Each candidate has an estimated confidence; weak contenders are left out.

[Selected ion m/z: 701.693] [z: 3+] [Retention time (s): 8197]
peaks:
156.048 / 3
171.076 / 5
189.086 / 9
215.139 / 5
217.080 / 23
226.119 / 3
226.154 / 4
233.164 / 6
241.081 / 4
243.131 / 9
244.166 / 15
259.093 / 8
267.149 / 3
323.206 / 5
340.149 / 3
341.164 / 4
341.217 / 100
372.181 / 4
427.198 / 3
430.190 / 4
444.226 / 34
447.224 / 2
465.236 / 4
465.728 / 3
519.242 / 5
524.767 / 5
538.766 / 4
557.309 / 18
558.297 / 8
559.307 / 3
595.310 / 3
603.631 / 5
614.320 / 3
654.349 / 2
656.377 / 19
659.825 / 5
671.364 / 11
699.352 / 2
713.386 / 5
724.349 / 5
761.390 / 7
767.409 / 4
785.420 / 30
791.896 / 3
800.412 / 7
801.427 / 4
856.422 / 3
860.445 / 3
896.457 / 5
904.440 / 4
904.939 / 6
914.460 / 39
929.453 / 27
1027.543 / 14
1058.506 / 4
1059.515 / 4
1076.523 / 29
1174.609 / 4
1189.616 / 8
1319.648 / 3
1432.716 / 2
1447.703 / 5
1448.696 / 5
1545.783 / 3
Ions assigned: y3 (341.22); y8 (914.46); y4 (444.23); y7 (785.42); b9 (1076.52); b8 (929.45); b2 (217.08); y6 (656.38); y5 (557.31); y2 (244.17); y9 (1027.54); b6 (671.36); a2 (189.09); IE internal (243.13); b10 (1189.62); EE internal (259.09); b7 (800.41); IE-28 internal (215.14); b12 13C (1448.70); b12 (1447.70); y8-18 (896.46); IEEF internal (519.24); b12(2+) (724.35); b11(2+) (659.83); y3-18 (323.21); b4 (430.19); y10 (1174.61); b9-18 13C (1059.52); b9-18 (1058.51); b8(2+) (465.24); b9(2+) (538.77); y2-18 (226.15); y7-18 (767.41); EE-18 internal (241.08); y4-17 (427.20); y13 (1545.78); b10(2+) (595.31); y12 (1432.72); b6-17 (654.35)
Assignment: TDVNKIEEFLEEVLCPPK
Estimated probability: 0.99
Calculated mass: 2102.0606 Da
Intensity explained: 83%
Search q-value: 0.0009
Order not shown by the fragments: T1-D2, V3-N4, P17-K18

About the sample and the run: The origin of the sample is Cricetulus griseus. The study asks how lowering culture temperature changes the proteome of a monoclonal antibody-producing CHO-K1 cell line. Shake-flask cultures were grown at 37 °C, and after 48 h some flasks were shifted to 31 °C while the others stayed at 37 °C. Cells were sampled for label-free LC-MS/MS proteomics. Conditions of this sample: strain: CHO-K1 (monoclonal antibody producing); material: cells; medium: SFM-II; treatment: 37 °C (no shift). Digestion enzyme: trypsin. Instrument: Orbitrap Eclipse (fragmentation by HCD).